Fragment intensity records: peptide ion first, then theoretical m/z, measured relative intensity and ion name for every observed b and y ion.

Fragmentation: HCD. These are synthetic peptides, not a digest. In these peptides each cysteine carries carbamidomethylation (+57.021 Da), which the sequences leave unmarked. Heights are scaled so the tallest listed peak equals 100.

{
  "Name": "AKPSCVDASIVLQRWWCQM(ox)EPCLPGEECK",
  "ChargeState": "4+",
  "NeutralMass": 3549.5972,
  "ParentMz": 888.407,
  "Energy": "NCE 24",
  "m_z": [147.113, 200.139, 307.143, 360.155, 436.186, 545.239, 564.790, 622.250, 683.278, 719.303, 763.411, 778.371, 821.385, 832.387, 856.451, 916.419, 949.491, 1029.503, 1029.506, 1089.470, 1093.535, 1128.572, 1231.574],
  "i": [12, 13, 9, 52, 7, 72, 9, 7, 8, 100, 24, 23, 10, 18, 51, 8, 49, 28, 28, 75, 20, 12, 27],
  "annotation": ["y1", "b2", "y2", "y6++", "y3", "y9++", "b11++", "y5", "y11++", "y6", "b14++", "b19+++", "b20+++", "y7", "b15++", "b9", "b16++", "b10", "b17++", "y9", "b18++", "b11", "b20++"]
}

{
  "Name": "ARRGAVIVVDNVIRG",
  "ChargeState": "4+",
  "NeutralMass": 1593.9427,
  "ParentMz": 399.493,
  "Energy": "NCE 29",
  "m_z": [232.140, 306.190, 345.224, 362.732, 412.267, 444.293, 461.801, 519.314, 558.336, 576.336, 673.363],
  "i": [8, 12, 59, 57, 100, 10, 24, 71, 15, 50, 11],
  "annotation": ["y2", "b6++", "y3", "b7++", "b8++", "y4", "b9++", "b10++", "y5", "b11++", "y6"]
}

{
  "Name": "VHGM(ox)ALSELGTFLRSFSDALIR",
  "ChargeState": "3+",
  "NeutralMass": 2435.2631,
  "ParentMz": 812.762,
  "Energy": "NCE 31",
  "m_z": [175.119, 237.135, 294.156, 441.191, 472.324, 512.229, 625.313, 713.396, 798.449, 862.970, 906.486, 963.028, 998.547, 1100.575],
  "i": [13, 100, 12, 8, 23, 4, 6, 3, 14, 6, 22, 17, 21, 86],
  "annotation": ["y1", "b2", "b3", "b4", "y4", "b5", "b6", "y12++", "y14++", "y15++", "y16++", "y17++", "y18++", "y20++"]
}

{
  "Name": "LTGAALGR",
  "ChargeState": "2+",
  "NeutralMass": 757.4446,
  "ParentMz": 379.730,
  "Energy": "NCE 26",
  "m_z": [175.119, 215.139, 232.140, 272.664, 323.188, 343.198, 345.224, 416.262, 487.299, 544.320, 645.368],
  "i": [7, 23, 4, 1, 5, 1, 7, 14, 8, 100, 40],
  "annotation": ["y1", "b2", "y2", "y6++", "y7++", "b4", "y3", "y4", "y5", "y6", "y7"]
}

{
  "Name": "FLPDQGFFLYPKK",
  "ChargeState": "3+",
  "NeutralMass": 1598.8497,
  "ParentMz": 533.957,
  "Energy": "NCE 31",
  "m_z": [147.113, 261.160, 275.208, 372.261, 535.324, 648.408, 670.356, 795.476, 805.388, 999.566, 1127.625, 1242.652],
  "i": [35, 40, 20, 92, 42, 28, 100, 29, 13, 27, 22, 17],
  "annotation": ["y1", "b2", "y2", "y3", "y4", "y5", "y11++", "y6", "b7", "y8", "y9", "y10"]
}

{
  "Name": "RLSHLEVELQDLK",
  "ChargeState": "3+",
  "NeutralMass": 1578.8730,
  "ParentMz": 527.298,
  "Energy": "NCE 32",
  "m_z": [147.113, 247.645, 260.197, 270.192, 304.187, 357.224, 368.709, 375.224, 418.243, 482.764, 494.283, 503.282, 539.306, 603.336, 607.367, 616.366, 660.849, 717.391, 736.410, 745.409, 835.478, 844.477, 964.521, 973.520, 1077.605, 1086.604, 1320.691],
  "i": [24, 30, 46, 1, 24, 6, 77, 10, 27, 51, 100, 9, 17, 5, 14, 20, 29, 1, 20, 27, 10, 36, 13, 25, 6, 4, 2],
  "annotation": ["y1", "b4++", "y2", "b2", "b5++", "b3", "b6++", "y3", "b7++", "b8++", "b4", "y4", "b9++", "b10++", "b5", "y5", "b11++", "b12++", "b6", "y6", "b7", "y7", "b8", "y8", "b9", "y9", "b11"]
}

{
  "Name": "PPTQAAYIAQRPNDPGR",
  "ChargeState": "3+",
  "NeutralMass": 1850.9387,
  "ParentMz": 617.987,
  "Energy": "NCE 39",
  "m_z": [175.119, 195.113, 232.140, 296.160, 328.162, 329.193, 406.212, 424.219, 444.220, 470.241, 495.256, 505.760, 562.302, 566.293, 599.322, 643.834, 655.316, 679.352, 704.870, 714.871, 729.357, 762.384, 778.900, 811.417, 829.424, 839.421, 842.441, 877.950, 913.478, 1041.536, 1123.597, 1428.734],
  "i": [15, 2, 1, 2, 1, 100, 1, 2, 1, 1, 2, 2, 1, 2, 1, 2, 4, 3, 1, 5, 3, 10, 4, 1, 5, 1, 1, 3, 1, 1, 1, 1],
  "annotation": ["y1", "b2", "y2", "b3", "y6++", "y3", "y7++", "b4", "y4", "y8++", "b5", "y9++", "y10++", "b6", "b11++", "y11++", "y6", "y12++", "b13++", "y13++", "b7", "b14++", "y14++", "y7", "y15++", "b16++", "b8", "y16++", "b9", "b10", "y10", "y13"]
}

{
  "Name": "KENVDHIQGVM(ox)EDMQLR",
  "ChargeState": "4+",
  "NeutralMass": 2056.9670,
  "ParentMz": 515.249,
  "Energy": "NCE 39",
  "m_z": [175.119, 288.203, 362.175, 416.262, 418.717, 482.746, 511.257, 547.302, 560.791, 586.283, 662.329, 723.342, 791.372, 836.426],
  "i": [100, 36, 14, 35, 4, 13, 45, 52, 14, 5, 15, 16, 14, 9],
  "annotation": ["y1", "y2", "b6++", "y3", "b7++", "b8++", "b9++", "y4", "b10++", "b5", "y5", "b6", "y6", "b7"]
}

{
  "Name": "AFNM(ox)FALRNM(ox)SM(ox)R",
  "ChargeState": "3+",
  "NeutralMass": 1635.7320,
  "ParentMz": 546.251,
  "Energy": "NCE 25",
  "m_z": [175.119, 219.113, 333.156, 409.186, 413.687, 470.229, 480.191, 484.245, 505.747, 556.222, 579.281, 627.260, 652.799, 670.265, 698.297, 709.820, 783.355, 811.381],
  "i": [2, 18, 5, 1, 7, 7, 3, 1, 16, 1, 27, 1, 19, 1, 1, 100, 5, 1],
  "annotation": ["y1", "b2", "b3", "y3", "y6++", "y7++", "b4", "b8++", "y8++", "y4", "y9++", "b5", "y10++", "y5", "b6", "y11++", "y12++", "b7"]
}

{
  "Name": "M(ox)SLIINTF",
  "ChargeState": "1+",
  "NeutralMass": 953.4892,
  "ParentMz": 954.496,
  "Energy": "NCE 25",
  "m_z": [235.075, 267.134, 348.159, 381.177, 461.243, 494.261, 574.327, 607.345, 688.370, 720.429, 789.417],
  "i": [24, 4, 55, 5, 100, 9, 46, 7, 14, 3, 20],
  "annotation": ["b2", "y2", "b3", "y3", "b4", "y4", "b5", "y5", "b6", "y6", "b7"]
}

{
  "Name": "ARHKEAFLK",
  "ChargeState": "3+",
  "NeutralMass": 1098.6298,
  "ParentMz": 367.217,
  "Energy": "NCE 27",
  "m_z": [147.113, 228.146, 247.153, 260.197, 311.675, 365.204, 420.727, 477.269, 478.302, 607.345],
  "i": [97, 29, 74, 40, 60, 56, 100, 62, 34, 37],
  "annotation": ["y1", "b2", "b4++", "y2", "b5++", "b3", "b7++", "b8++", "y4", "y5"]
}

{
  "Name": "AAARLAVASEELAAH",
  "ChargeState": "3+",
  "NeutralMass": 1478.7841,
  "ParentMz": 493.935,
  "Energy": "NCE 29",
  "m_z": [143.081, 156.077, 185.614, 206.121, 214.119, 227.114, 242.156, 270.642, 277.674, 298.151, 327.208, 335.164, 362.727, 370.220, 378.680, 406.243, 411.235, 414.198, 470.764, 483.304, 535.285, 540.278, 554.341, 633.844, 653.409, 669.320, 704.881, 724.446, 756.352, 811.478, 827.389, 926.458, 940.521, 1069.564, 1182.648, 1253.685],
  "i": [10, 81, 1, 3, 1, 46, 3, 1, 19, 50, 13, 2, 5, 6, 8, 4, 44, 3, 1, 13, 2, 55, 85, 1, 100, 28, 5, 54, 38, 14, 18, 2, 8, 6, 2, 1],
  "annotation": ["b2", "y1", "b4++", "y4++", "b3", "y2", "b5++", "y5++", "b6++", "y3", "b7++", "y6++", "b8++", "b4", "y7++", "b9++", "y4", "y8++", "b10++", "b5", "b11++", "y5", "b6", "y12++", "b7", "y6", "y14++", "b8", "y7", "b9", "y8", "y9", "b10", "b11", "b12", "b13"]
}

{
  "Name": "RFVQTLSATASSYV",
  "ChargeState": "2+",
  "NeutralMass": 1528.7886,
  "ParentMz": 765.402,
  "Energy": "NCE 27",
  "m_z": [118.086, 281.150, 304.177, 368.182, 403.245, 416.737, 452.256, 455.214, 502.780, 526.251, 531.304, 538.298, 581.814, 627.298, 632.352, 698.336, 706.862, 745.436, 785.368, 832.468, 903.505, 1004.552, 1075.589, 1162.621, 1249.654, 1412.717],
  "i": [4, 100, 2, 14, 12, 12, 9, 12, 65, 5, 17, 21, 19, 9, 12, 6, 4, 55, 4, 27, 58, 44, 61, 46, 89, 7],
  "annotation": ["y1", "y2", "b2", "y3", "b3", "b7++", "b8++", "y4", "b9++", "y5", "b4", "b10++", "b11++", "y6", "b5", "y7", "b13++", "b6", "y8", "b7", "b8", "b9", "b10", "b11", "b12", "b13"]
}